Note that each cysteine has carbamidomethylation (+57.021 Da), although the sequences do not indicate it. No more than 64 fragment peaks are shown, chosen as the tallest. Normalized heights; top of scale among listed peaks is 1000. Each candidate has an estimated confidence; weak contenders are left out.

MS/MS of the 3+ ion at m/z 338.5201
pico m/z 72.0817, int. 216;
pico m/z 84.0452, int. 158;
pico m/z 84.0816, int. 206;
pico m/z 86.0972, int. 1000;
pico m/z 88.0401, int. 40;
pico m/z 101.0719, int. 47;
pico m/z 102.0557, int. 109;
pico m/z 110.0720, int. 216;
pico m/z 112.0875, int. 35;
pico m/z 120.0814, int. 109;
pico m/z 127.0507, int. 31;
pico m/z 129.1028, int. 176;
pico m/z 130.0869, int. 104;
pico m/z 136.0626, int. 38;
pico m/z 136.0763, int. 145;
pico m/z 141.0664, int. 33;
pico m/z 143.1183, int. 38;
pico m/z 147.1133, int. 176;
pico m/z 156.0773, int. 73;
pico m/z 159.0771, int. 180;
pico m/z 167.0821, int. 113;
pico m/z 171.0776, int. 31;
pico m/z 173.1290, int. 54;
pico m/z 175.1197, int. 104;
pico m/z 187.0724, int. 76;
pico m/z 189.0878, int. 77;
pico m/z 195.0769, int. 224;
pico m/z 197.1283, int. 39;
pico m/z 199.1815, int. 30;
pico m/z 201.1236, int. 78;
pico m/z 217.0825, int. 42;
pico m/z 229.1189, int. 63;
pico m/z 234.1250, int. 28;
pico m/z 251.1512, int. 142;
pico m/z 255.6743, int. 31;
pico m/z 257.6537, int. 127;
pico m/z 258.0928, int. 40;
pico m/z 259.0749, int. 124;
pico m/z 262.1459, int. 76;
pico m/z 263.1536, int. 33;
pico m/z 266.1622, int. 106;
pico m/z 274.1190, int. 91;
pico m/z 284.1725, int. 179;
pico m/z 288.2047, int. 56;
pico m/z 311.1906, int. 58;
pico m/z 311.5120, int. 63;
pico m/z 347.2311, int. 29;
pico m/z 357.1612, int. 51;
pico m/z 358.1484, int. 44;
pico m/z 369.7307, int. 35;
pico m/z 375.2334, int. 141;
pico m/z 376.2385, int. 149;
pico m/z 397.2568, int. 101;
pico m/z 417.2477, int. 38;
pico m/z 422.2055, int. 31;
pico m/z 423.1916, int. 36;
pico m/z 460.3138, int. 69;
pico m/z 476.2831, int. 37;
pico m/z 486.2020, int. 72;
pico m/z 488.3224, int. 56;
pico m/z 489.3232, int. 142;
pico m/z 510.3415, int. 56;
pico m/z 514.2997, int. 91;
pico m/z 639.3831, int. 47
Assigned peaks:
  86.0972 imm(L/I)
  110.0720 imm(H)
  72.0817 imm(V)
  84.0816 imm(K-NH3)
  284.1725 y2
  129.1028 y1-H2O
  147.1133 y1
  84.0452 imm(E-H2O)
  251.1512 internal LH
  259.0749 b2-NH3
  102.0557 imm(E)
  266.1622 y2-H2O
  130.0869 y1-NH3
  397.2568 y3
  201.1236 internal VE-CO
  486.2020 b4-H2O
  229.1189 internal VE
  311.1906 y5-H2O++
  510.3415 y4
  357.1612 b3-H2O
  639.3831 y5
  101.0719 a1
  358.1484 b3-NH3
  258.0928 b2-H2O
  369.7307 y6++
  255.6743 y4++
Best match: QM(ox)VEILHK
How sure: 99%
Alternative assignments: none
Modified residues: oxidation on M2
Molecular formula: C44H76N12O13S
Monoisotopic mass: 1012.5376 Da
Error: +0.9 ppm
Intensity explained: 56%
Bond coverage: 6 of 7
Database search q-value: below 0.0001
Precursor neutral mass: 1012.538 Da
Order taken from the database: Q1-M2

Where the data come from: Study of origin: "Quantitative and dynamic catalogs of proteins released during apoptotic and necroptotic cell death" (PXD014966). Sample species: Homo sapiens. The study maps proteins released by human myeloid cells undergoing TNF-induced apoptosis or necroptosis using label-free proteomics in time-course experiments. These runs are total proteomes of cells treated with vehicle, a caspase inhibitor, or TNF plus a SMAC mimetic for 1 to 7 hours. Experimental condition: time: 3 h; method: label-free. Cleaved with trypsin. The data were collected using HCD fragmentation.